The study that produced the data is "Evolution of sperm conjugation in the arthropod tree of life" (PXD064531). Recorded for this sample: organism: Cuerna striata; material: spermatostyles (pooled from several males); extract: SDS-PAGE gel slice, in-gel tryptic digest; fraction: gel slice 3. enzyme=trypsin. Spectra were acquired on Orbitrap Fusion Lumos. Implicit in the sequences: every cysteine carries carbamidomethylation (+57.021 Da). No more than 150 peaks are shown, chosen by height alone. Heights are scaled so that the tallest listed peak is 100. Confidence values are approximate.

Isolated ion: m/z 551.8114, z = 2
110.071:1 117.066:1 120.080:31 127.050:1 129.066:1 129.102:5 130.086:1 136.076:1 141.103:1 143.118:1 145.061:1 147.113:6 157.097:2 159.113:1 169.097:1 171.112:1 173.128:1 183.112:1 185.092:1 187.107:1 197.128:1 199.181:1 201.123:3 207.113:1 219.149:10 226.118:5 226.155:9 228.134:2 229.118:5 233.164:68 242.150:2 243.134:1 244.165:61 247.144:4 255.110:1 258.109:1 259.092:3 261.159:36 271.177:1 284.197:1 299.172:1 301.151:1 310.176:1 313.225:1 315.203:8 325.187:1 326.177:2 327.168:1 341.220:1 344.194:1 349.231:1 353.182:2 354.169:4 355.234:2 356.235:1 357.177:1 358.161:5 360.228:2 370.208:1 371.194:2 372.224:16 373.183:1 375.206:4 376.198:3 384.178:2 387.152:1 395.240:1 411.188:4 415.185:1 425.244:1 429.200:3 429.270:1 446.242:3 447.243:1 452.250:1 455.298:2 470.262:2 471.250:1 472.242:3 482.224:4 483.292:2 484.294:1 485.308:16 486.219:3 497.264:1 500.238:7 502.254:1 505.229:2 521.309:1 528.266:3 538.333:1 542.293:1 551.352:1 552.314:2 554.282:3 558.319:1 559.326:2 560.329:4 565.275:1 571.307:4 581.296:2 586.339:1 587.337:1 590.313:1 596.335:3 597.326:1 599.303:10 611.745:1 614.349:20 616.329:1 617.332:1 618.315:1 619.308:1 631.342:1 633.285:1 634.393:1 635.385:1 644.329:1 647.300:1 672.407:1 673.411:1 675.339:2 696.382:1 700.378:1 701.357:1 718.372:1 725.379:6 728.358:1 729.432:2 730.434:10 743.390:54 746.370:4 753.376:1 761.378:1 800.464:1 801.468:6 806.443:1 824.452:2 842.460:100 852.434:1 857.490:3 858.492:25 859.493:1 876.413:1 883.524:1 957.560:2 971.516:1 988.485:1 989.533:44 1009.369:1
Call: IFVEELGAPK (99%)
Chemical formula: C52H83N11O15; Monoisotopic mass: 1101.6070 Da; Mass error: +1.1 ppm; Backbone bonds with an ion: 9 of 9; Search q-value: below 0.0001; Protein: phosphoglucomutase (alpha-D-glucose-1,6-bisphosphate-dependent) (g.40276, A0A1B6GLN0); Measured neutral mass: 1101.608 Da; Order not fixed by the main ion series: none
Matched peaks: 120.08 (immonium F); 129.07 (internal GA); 129.10 (y1-H2O); 130.09 (y1-NH3); 141.10 (internal AP-CO); 143.12 (internal LG-CO); 147.11 (y1); 169.10 (internal AP); 171.11 (internal LG); 201.12 (internal VE-CO); 219.15 (internal FV-CO); 226.12 (internal GAP); 226.16 (y2-H2O); 229.12 (internal VE); 233.16 (a2); 242.15 (internal LGA); 243.13 (internal EL); 244.17 (y2); 247.14 (internal FV); 259.09 (internal EE); 261.16 (b2); 315.20 (y3); 358.16 (internal VEE); 360.23 (b3); 371.19 (internal ELGA); 372.22 (y4); 429.20 (internal EELG); 485.31 (y5); 505.23 (internal FVEE); 590.31 (a5); 596.34 (y6-H2O); 597.33 (y6-NH3); 614.35 (y6); 618.32 (b5); 725.38 (y7-H2O); 743.39 (y7); 824.45 (y8-H2O); 842.46 (y8); 971.52 (y9-H2O); 989.53 (y9)